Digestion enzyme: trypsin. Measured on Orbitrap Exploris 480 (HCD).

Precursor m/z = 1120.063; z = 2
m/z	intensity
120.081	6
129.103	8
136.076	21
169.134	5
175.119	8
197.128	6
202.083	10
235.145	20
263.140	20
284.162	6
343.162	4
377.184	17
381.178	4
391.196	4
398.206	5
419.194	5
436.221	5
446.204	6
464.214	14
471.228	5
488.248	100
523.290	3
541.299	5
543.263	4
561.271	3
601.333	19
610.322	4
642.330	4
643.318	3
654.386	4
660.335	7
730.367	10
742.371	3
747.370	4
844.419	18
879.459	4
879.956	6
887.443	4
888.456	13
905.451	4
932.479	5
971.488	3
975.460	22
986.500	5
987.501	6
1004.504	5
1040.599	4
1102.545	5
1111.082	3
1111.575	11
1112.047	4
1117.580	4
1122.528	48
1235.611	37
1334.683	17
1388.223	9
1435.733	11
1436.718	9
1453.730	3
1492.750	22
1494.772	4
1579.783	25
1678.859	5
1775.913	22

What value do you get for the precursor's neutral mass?
From (m/z − 1.00728) × 2 we get 2238.111 Da.

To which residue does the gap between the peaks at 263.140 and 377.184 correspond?
Observed 114.044, residue mass 114.043, matched to asparagine (N).

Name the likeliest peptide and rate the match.
YVNSPVSGTVIFMNEIPSER (secure, 99%)

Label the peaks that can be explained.
ion	m/z
Imm-F	120.081
Imm-Y	136.076
internal PV-28	169.134
y1	175.119
internal PV	197.128
internal NS	202.083
a2	235.145
b2	263.140
internal SPV	284.162
b3	377.184
y3	391.196
internal VNSP	398.206
a4	436.221
b4-18	446.204
b4	464.214
y4-17	471.228
y4	488.248
internal PVSGTV	541.299
b5-18	543.263
b5	561.271
y5	601.333
b6-18	642.330
b6-17	643.318
b6	660.335
y6	730.367
b7	747.370
y7	844.419
y16-18^2	879.459
y16-18^2 13C	879.956
y16^2	888.456
b9	905.451
y8	975.460
b10-18	986.500
b10-18 13C	987.501
b10	1004.504
b11	1117.580
y9	1122.528
y10	1235.611
y11	1334.683
y12	1435.733
y13	1492.750
y14	1579.783
y15	1678.859
y16	1775.913

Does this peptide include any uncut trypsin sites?
No site was missed.

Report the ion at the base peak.
The identity of the m/z 488.248 peak is y4: the last 4 residues (PSER), charge 1+.

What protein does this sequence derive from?
Uncharacterized protein (MMP0046, Q6M171, Methanococcus maripaludis), residues 121 to 140.